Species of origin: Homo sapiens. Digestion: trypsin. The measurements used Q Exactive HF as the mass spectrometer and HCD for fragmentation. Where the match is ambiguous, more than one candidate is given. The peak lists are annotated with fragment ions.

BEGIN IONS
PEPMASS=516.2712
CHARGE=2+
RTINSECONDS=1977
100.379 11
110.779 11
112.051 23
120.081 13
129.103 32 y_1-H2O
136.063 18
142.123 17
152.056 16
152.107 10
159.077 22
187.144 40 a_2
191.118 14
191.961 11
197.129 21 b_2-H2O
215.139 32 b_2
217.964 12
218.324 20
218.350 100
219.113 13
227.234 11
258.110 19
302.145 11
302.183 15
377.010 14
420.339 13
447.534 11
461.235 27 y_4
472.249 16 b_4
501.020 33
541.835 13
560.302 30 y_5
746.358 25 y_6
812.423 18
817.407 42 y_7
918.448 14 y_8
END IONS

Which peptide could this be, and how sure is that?
LTAE[+57.0215]VENAK (prob. 90%)